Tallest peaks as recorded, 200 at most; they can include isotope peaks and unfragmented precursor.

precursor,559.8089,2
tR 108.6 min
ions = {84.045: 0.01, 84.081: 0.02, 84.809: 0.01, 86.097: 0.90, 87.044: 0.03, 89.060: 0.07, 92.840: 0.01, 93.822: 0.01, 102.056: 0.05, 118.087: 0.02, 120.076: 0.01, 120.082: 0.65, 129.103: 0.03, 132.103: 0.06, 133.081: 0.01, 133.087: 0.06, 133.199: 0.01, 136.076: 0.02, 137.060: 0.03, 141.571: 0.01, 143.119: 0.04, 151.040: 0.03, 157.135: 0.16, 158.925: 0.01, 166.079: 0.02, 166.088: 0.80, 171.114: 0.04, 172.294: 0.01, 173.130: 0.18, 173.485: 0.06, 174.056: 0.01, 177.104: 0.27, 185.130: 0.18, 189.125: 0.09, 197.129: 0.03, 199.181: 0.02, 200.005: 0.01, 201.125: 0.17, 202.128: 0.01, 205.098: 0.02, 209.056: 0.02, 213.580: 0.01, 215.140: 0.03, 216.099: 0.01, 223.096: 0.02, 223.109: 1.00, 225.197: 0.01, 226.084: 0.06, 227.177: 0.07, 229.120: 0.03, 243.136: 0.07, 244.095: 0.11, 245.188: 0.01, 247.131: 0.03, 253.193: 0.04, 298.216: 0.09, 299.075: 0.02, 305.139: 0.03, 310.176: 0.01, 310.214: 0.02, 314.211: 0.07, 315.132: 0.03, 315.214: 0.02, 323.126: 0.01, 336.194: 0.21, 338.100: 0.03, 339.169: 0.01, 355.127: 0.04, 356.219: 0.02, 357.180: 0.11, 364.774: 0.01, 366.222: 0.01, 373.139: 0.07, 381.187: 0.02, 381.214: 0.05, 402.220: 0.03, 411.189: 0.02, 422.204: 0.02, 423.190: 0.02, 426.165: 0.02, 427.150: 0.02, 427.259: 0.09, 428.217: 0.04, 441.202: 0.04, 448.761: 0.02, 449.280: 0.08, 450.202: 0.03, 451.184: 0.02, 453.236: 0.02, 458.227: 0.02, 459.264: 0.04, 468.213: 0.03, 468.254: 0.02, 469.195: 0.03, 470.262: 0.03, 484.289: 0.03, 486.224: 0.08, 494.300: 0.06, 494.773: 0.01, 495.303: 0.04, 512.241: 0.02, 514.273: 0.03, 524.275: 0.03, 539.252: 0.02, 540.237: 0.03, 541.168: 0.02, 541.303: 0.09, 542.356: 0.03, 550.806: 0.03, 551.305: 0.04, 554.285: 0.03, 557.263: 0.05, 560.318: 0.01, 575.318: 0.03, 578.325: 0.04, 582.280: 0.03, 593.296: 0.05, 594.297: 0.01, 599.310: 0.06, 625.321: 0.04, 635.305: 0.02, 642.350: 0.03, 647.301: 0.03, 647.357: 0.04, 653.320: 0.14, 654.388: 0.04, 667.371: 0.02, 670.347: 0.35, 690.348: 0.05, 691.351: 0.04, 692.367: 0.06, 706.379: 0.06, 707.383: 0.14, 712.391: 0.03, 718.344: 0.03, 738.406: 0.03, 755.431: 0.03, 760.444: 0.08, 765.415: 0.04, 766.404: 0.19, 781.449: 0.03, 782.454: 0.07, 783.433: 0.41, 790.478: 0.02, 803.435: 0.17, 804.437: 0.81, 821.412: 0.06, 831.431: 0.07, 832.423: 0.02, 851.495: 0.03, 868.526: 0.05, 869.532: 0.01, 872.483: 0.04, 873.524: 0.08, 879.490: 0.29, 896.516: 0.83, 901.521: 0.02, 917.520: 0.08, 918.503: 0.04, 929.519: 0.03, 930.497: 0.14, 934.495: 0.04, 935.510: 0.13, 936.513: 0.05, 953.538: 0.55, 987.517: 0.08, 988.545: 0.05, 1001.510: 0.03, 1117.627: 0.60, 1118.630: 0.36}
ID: ALIENELLGF (99%)
Mods: none | Calculated monoisotopic mass: 1117.6019 Da | Precursor error: +1.2 ppm | Intensity explained: 57% | Backbone bonds with an ion: 8 of 9 | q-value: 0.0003 | Source protein: Thyrotropin-releasing hormone-degrading ectoenzyme (TRHDE, Q9UKU6) | Location: 284-293 | Order not fixed by the main ion series: A1-L2
What each peak is: 223.11: y2, 86.10: immonium L/I, 896.52: b8, 166.09: y1, 120.08: immonium F, 953.54: b9, 783.43: b7, 670.35: b6, 879.49: b8-NH3, 336.19: y3, 766.40: b7-NH3, 185.13: b2, 157.14: a2, 653.32: b6-NH3, 357.18: IEN internal, 244.10: EN internal, 427.26: b4, 541.30: b5, 298.22: b3, 486.22: IENE internal, 449.28: y4, 373.14: ENE internal, 243.14: IE internal, 227.18: LI internal, 821.41: y7, 692.37: y6, 226.08: EN-H2O internal, 102.06: immonium E, 868.53: a8, 578.33: y5, 934.50: y8, 171.11: LG internal, 551.31: precursor-NH3²⁺, 143.12: LG-CO internal, 355.13: ENE-H2O internal, 765.42: b7-H2O, 470.26: LIEN internal, 755.43: a7, 524.28: b5-NH3, 550.81: precursor-H2O²⁺, 215.14: IE-CO internal, 642.35: a6, 199.18: LI-CO internal, 205.10: y2-H2O, 356.22: LIE internal, 339.17: IEN-H2O internal, 84.05: immonium E-H2O, 216.10: EN-CO internal, 869.53: a8 iso1

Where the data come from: Sample origin: Homo sapiens. Conditions of this sample: run type: fraction series; strain: SK-N-MC expressing HLA-A*02:01; material: cells; health: Ewing sarcoma; treatment: untreated; extract: HLA class I peptides (bb7.2 immunoprecipitation); fraction: 10. No enzymatic digestion preceded the measurement of these peptides. Instrument: Orbitrap Fusion.